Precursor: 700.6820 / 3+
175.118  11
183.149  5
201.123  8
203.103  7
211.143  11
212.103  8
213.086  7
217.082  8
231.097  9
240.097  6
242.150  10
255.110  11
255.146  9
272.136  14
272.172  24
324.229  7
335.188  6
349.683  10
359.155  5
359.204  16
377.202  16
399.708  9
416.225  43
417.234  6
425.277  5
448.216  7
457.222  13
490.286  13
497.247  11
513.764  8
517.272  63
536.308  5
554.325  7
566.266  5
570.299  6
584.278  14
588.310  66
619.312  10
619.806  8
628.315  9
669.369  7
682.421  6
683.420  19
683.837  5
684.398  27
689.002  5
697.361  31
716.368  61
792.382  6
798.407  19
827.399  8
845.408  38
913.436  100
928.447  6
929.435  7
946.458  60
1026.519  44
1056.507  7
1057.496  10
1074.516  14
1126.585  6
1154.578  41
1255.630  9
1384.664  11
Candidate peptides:
- DRPQSITDLQTEQATGSPR	0.99
PTMs: none
Formula: C85H142N28O34
Theoretical neutral mass: 2099.0243 Da
Matched intensity: 86%
Observed mass: 2099.024 Da
Stretches of unproven order: D1-R2, P3-Q4
Identified fragments:
175.118  11 y1
183.149  5 ?
201.123  8 int(SI)
203.103  7 int(TE-CO)
211.143  11 ?
212.103  8 ?
213.086  7 int(TE-H2O)
217.082  8 int(TD)
231.097  9 int(TE)
240.097  6 ?
242.150  10 int(LQ)
255.110  11 b2-NH3
255.146  9 y2-NH3
272.136  14 b2
272.172  24 y2
324.229  7 ?
335.188  6 ?
349.683  10 y7-H2O++
359.155  5 int(QTE)
359.204  16 y3
377.202  16 ?
399.708  9 b7++
416.225  43 y4
417.234  6 ?
425.277  5 ?
448.216  7 b8-H2O++
457.222  13 b8++
490.286  13 ?
497.247  11 b4
513.764  8 b9++
517.272  63 y5
536.308  5 ?
554.325  7 ?
566.266  5 b5-H2O
570.299  6 y6-H2O
584.278  14 b5
588.310  66 y6
619.312  10 b11-H2O++
619.806  8 b11-NH3++
628.315  9 b11++
669.369  7 a6
682.421  6 ?
683.420  19 ?
683.837  5 b12-H2O++
684.398  27 ?
689.002  5 ?
697.361  31 b6
716.368  61 y7
792.382  6 b14++
798.407  19 b7
827.399  8 y8-H2O
845.408  38 y8
913.436  100 b8
928.447  6 y9-H2O
929.435  7 y9-NH3
946.458  60 y9
1026.519  44 b9
1056.507  7 y10-H2O
1057.496  10 y10-NH3
1074.516  14 y10
1126.585  6 a10
1154.578  41 b10
1255.630  9 b11
1384.664  11 b12

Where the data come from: Biological source: Maribacter sp. MAR_2009_72. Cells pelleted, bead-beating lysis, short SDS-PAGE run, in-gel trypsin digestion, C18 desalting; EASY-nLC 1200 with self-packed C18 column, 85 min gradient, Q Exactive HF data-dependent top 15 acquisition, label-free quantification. Sample conditions: strain: MAR_2009_72 (DSM 29384); material: cells; medium: HaHa_100V with 0.3 g/L casamino acids; treatment: galactose; dose: 2 g/L; time: harvest at OD600 0.25. Enzyme: trypsin. MS/MS on Q Exactive HF, fragmentation by HCD.